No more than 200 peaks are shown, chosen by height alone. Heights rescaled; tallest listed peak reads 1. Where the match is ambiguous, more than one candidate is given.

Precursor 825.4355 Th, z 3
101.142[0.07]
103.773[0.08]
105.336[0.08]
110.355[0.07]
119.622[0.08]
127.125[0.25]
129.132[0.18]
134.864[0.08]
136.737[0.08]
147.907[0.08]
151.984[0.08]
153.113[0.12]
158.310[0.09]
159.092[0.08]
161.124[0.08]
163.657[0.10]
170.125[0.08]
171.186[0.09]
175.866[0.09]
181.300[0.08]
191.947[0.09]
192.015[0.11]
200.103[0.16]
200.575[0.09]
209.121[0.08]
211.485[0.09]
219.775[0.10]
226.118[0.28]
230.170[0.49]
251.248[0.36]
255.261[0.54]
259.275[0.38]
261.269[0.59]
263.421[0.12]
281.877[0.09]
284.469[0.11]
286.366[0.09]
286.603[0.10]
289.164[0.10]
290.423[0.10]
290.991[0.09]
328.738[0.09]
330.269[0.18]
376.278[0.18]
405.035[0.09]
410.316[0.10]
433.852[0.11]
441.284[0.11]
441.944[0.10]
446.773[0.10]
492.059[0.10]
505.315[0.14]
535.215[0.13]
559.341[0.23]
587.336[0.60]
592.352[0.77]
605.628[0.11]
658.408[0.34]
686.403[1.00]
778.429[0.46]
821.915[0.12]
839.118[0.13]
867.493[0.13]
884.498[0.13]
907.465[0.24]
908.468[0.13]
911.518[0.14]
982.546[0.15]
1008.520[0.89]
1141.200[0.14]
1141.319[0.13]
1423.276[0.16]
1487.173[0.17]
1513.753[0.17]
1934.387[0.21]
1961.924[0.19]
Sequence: NDK(+229.16)VPQAQNEITEWSEK(+229.16) 0.99
PTMs: a TMT 6/10/11-plex tag on K3 and a TMT 6/10/11-plex tag on K17
Precursor mass error: -0.3 ppm
Explained intensity: 44%
Measured neutral mass: 2473.285 Da
Matched peaks:
376.278 y1
505.315 y2
592.352 y3
778.429 y4
907.465 y5
1008.520 y6
587.336 b3
686.403 b4
911.518 b6
982.546 b7
559.341 a3
658.408 a4
159.092 W immonium
230.170 cleaved tag
127.125 reporter ion
129.132 reporter ion
908.468 y5 M+1

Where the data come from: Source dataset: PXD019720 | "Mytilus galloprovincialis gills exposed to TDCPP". The sample was obtained from Mytilus galloprovincialis. Experimental condition: run type: fraction series; material: gills; mixed conditions: control, solvent control (acetone) and TDCPP 10 µg/L at 7 and 28 days; extract: high pH reversed-phase peptide fraction; fraction: fraction 3. The peptides come from proteins digested with trypsin. Source instrument: LTQ Orbitrap Elite.